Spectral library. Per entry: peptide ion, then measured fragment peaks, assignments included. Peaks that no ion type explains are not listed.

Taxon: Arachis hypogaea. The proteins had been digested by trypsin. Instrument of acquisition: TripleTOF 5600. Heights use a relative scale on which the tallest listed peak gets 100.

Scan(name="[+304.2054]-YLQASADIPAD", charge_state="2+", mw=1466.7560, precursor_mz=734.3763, masses=np.array([136.079, 205.081, 302.137, 440.278, 468.282, 581.354, 709.415, 780.454, 867.480, 1000.503, 1053.549, 1166.648]), heights=np.array([18, 11, 100, 10, 17, 20, 30, 22, 12, 68, 69, 24]), label=["Y immonium", "y2+", "y3+", "a1+", "b1+", "b2+", "b3+", "b4+", "b5+", "y10+", "b7+", "b8+"])
Confidence: 0.99

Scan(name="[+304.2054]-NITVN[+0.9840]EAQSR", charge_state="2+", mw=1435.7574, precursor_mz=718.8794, masses=np.array([175.119, 245.126, 305.214, 373.183, 419.252, 461.243, 504.342, 532.333, 572.285, 590.287, 615.371, 633.375, 710.380, 804.393, 847.483, 976.535, 1018.519, 1047.577, 1175.613, 1436.759]), heights=np.array([4, 1, 1, 1, 8, 2, 2, 3, 1, 9, 1, 1, 2, 1, 4, 2, 4, 1, 1, 100]), label=["y1+", "y2-NH3+", "whole tag", "y3-NH3+", "b1+", "y4+", "a2+", "b2+", "y5-H2O+", "y5+", "b3-H2O+", "b3+", "p-NH3++", "y7+", "b5+", "b6+", "y9+", "b7+", "b8+", "p+"])
Confidence: 0.98

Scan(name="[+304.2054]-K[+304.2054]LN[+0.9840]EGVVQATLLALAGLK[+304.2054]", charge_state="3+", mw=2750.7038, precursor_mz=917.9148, masses=np.array([451.311, 564.392, 576.344, 621.408, 625.890, 675.416, 692.465, 739.442, 774.962, 805.528, 816.472, 816.986, 876.568, 882.010, 938.550, 974.076, 989.649, 1649.950, 1763.062]), heights=np.array([100, 21, 37, 64, 22, 26, 44, 39, 48, 44, 62, 24, 36, 30, 22, 24, 21, 50, 45]), label=["y1+", "y2+", "b5++", "y3+", "b6++", "b7++", "y4+", "b8++", "b9++", "y5+", "b10-H2O++", "b10-NH3++", "y6+", "b11++", "b12++", "b13++", "y7+", "b10+", "b11+"])
Confidence: 0.95

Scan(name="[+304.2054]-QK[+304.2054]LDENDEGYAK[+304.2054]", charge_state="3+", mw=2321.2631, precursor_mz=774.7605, masses=np.array([136.075, 405.269, 433.273, 451.325, 522.355, 668.883, 726.392, 742.431, 819.439, 945.494, 968.497, 1093.675, 1229.591]), heights=np.array([35, 15, 100, 45, 41, 13, 42, 28, 26, 15, 13, 55, 32]), label=["Y immonium", "a1+", "b1+", "y1+", "y2+", "b6++", "b7++", "y4+", "b9++", "y11++", "y6-H2O+", "b4+", "y8+"])
Confidence: 0.99

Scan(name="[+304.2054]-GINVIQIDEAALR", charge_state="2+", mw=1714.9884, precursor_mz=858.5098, masses=np.array([175.121, 288.197, 475.315, 559.313, 589.358, 688.435, 787.420, 801.514, 849.973, 915.477, 929.590, 1241.684, 1354.772, 1411.769]), heights=np.array([35, 49, 69, 100, 42, 45, 42, 52, 51, 53, 38, 74, 35, 92]), label=["y1+", "y2+", "b2+", "y5+", "b3+", "b4+", "y7+", "b5+", "p-NH3++", "y8+", "b6+", "y11+", "y12+", "b11-NH3+"])
Confidence: 0.99

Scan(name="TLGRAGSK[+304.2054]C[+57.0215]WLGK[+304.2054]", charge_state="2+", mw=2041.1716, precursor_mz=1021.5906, masses=np.array([428.254, 451.312, 499.298, 508.345, 621.431, 702.385, 962.542, 967.515, 1075.632, 1614.920]), heights=np.array([29, 38, 30, 56, 16, 15, 22, 21, 100, 15]), label=["b4+", "y1+", "b5+", "y2+", "y3+", "b10-H2O++", "y12-NH3++", "y5+", "b8+", "y9+"])
Confidence: 0.99